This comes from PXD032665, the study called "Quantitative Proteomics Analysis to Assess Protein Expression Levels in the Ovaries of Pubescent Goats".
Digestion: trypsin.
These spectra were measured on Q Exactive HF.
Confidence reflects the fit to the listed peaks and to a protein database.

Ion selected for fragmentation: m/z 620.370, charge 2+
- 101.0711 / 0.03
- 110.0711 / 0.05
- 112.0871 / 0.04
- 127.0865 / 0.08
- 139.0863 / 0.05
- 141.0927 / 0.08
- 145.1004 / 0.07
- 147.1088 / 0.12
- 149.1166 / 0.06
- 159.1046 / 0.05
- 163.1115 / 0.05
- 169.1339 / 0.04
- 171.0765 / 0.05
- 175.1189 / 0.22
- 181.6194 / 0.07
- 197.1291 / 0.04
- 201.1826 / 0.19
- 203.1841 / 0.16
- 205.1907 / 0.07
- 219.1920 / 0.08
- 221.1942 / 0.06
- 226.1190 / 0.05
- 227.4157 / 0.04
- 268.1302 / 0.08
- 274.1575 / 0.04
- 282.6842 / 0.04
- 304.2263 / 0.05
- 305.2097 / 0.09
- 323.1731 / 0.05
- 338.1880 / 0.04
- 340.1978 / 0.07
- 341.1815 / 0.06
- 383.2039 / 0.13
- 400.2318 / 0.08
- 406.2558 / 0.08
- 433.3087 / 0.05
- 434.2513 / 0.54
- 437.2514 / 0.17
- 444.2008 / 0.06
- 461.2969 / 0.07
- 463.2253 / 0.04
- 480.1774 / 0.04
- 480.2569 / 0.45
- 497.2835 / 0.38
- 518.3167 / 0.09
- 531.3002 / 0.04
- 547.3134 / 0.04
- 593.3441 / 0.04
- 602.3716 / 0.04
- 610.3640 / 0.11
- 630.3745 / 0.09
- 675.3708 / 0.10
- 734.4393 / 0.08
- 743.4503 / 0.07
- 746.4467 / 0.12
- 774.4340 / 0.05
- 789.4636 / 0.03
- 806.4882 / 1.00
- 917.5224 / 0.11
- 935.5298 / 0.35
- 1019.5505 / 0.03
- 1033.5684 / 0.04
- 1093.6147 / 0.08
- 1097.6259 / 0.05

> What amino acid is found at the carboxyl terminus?
Arginine (R).

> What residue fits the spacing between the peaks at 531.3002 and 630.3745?
The interval measures 99.0743 and matches valine (V), residue mass 99.0684.

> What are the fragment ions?
175.12 → y1
400.23 → y3
497.28 → y4
610.36 → y5
806.49 → y7
434.25 → b1
531.30 → b2
630.37 → b3
743.45 → b4
383.20 → y3-NH3
480.26 → y4-NH3
593.34 → y5-NH3
789.46 → y7-NH3
406.26 → a1
602.37 → a3
169.13 → int PV-CO
197.13 → int PV
226.12 → int PQ
323.17 → int PPQ
101.07 → immonium Q
112.09 → immonium R-NH3
305.21 → cleaved tag

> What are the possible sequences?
{"(itraq8)-EPVLPPQR": 0.98}

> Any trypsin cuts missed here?
No site was missed.

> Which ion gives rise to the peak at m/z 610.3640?
The ion observed at m/z 610.3640 is y5. It represents the last 5 residues (LPPQR), charge 1+.

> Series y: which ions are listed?
y1, y3, y4, y5 and y7.